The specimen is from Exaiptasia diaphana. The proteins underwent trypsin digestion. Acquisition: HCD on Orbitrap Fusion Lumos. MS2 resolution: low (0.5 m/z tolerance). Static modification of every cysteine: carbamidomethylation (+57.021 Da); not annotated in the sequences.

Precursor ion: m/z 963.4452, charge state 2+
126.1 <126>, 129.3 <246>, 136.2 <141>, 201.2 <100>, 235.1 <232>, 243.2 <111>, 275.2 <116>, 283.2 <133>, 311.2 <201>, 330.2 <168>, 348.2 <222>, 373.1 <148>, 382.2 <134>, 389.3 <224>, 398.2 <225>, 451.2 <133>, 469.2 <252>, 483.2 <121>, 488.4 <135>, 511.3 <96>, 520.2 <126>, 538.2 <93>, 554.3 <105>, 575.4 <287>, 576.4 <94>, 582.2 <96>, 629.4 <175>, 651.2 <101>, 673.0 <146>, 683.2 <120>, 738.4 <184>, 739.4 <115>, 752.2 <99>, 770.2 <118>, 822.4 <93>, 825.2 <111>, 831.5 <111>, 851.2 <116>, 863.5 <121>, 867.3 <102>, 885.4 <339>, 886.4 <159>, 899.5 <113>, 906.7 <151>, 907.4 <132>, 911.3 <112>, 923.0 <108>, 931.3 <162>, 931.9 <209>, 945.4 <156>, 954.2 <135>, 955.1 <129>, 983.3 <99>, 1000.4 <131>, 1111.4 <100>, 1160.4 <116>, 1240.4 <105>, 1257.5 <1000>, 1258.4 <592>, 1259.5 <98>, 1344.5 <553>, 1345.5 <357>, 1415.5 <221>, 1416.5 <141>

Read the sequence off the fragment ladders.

The precursor at m/z 963.4452 with charge 2+ has a neutral mass of 1924.876 Da.

The y ions, taken from the C-terminus, build up from water plus a proton (19.018):
y2 275.2: +256.2 = perhaps K/Q + K/Q
y3 389.3: +114.1 = N
y4 488.4: +99.1 = V
y5 575.4: +87.0 = S
y6 738.4: +163.0 = Y
y7 885.4: +147.0 = F
y8 1000.4: +115.0 = D
y9 1160.4: +160.0 = C(+57.02)
y10 1257.5: +97.1 = P
y11 1344.5: +87.0 = S
y12 1415.5: +71.0 = A
How far from the last y ion to MH+? 510.4 = a gap, not read here

For the b series, read from the N-terminus and start from a proton (1.007):
b2 201.2: +200.2 = a gap that could be A + E, or L/I + S, or T + V
b3 348.2: +147.0 = perhaps F, or M(+15.99)
b4 511.3: +163.1 = Y
b5 582.2: +70.9 = A

Result: (200.2 Da)(147.0 Da)YASPCDFYSVN(256.2 Da), incomplete where a mass is shown.

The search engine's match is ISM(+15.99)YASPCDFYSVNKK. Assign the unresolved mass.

200.2 Da is IS, whose residues add up to 200.116.
147.0 Da is M(+15.99), whose residues add up to 147.035.
256.2 Da is KK, whose residues add up to 256.190.
Peptide mass: 1924.870 Da (calculated).

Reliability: 99%
Identified fragments:
  275.2 y2+
  389.3 y3+
  488.4 y4+
  575.4 y5+
  738.4 y6+
  885.4 y7+
  1000.4 y8+
  1160.4 y9+
  1257.5 y10+
  629.4 y10++
  1344.5 y11+
  673.0 y11++
  1415.5 y12+
  863.5 y14++
  201.2 b2+
  348.2 b3+
  511.3 b4+
  582.2 b5+
  867.3 y7-H2O+
  983.3 y8-NH3+
  1240.4 y10-NH3+
  651.2 b6-H2O+
  483.2 a4+
  554.3 a5+
  954.2 precursor-H2O++
  136.2 Imm-Y
  576.4 y5+ 13C
  739.4 y6+ 13C
  886.4 y7+ 13C
  1258.4 y10+ 13C
  1345.5 y11+ 13C
  1416.5 y12+ 13C